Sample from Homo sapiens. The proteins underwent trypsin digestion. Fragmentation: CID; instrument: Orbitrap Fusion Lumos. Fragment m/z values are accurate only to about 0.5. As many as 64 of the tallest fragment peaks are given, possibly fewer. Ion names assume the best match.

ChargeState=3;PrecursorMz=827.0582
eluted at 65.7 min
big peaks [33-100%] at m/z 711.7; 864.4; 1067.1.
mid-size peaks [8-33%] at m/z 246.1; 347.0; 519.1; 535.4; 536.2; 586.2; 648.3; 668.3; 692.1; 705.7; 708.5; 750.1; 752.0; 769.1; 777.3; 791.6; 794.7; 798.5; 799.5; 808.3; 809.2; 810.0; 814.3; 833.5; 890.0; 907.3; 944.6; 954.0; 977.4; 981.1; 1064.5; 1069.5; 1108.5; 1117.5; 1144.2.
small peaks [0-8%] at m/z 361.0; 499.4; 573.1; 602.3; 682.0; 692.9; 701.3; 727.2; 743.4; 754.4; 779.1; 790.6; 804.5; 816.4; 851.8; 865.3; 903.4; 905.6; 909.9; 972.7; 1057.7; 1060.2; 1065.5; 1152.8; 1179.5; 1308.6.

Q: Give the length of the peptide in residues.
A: 21 residues in total.

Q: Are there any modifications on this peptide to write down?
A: Affirmative: a TMT 6/10/11-plex tag on K9.

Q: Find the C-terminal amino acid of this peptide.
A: Arginine, R.

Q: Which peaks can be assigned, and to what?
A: 246.1 (y2) | 347.0 (b4) | 519.1 (y5) | 573.1 (b6) | 586.2 (b9 2+) | 648.3 (y6) | 701.3 (b7) | 708.5 (b11 2+) | 711.7 (y17 3+) | 750.1 (y18 3+) | 752.0 (b12 2+) | 769.1 (y19 3+) | 777.3 (y7) | 808.3 (b13 2+) | 814.3 (b8) | 833.5 (y13 2+) | 851.8 (b14 2+) | 864.4 (y8) | 865.3 (y8 M+1) | 890.0 (y14 2+) | 954.0 (y15 2+) | 977.4 (y9) | 981.1 (b16 2+) | 1060.2 (b18 2+) | 1064.5 (y10) | 1065.5 (y10 M+1) | 1067.1 (y17 2+) | 1108.5 (b19-H2O 2+) | 1117.5 (b19 2+) | 1144.2 (b20-H2O 2+ or y19-H2O 2+) | 1179.5 (y11) | 1308.6 (y12)

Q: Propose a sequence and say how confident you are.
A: {"SSGDPEQIK(+229.16)EDSLSEESADAR": "very high"}

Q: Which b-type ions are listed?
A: b4, b6, b7, b8, b9, b11, b12, b13, b14, b16, b18 and b19.

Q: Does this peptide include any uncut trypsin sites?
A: Yes, 1: after K9.